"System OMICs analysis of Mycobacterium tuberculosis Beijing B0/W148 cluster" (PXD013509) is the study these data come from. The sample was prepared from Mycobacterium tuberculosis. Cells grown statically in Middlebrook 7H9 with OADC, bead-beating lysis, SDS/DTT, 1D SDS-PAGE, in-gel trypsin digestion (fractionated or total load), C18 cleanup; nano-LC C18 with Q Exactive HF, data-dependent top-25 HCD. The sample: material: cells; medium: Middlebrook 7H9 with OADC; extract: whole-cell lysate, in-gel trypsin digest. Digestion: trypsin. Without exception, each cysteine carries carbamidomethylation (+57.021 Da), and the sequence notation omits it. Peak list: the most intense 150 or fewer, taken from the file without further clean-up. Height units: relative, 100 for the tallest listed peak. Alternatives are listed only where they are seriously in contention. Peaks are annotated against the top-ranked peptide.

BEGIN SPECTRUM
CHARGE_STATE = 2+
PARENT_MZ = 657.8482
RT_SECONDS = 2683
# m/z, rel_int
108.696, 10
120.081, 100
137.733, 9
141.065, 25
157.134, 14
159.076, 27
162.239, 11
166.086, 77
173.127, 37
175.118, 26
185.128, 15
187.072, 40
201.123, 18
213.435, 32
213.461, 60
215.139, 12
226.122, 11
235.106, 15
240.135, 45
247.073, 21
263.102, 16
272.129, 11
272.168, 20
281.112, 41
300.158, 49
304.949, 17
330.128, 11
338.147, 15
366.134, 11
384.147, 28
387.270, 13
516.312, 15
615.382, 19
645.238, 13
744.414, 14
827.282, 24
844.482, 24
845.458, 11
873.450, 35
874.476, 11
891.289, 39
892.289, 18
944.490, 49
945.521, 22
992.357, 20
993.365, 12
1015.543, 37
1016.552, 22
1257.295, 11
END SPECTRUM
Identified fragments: {"944.490": "y8", "300.158": "b3", "187.072": "b2", "1015.543": "y9", "873.450": "y7", "159.076": "a2", "175.118": "y1", "1016.552": "y9 M+1", "615.382": "y5", "516.312": "y4", "744.414": "y6", "387.270": "y3", "330.128": "internal AEE"}
Proposed sequence: GELAAEEVEVLR, probability 99%
Molecular formula: C56H95N15O21 | Precursor error: -0.6 ppm | Protein: D-3-phosphoglycerate dehydrogenase (serA, P9WNX3) | Protein's organism: Mycobacterium tuberculosis | Neutral mass: 1313.682 Da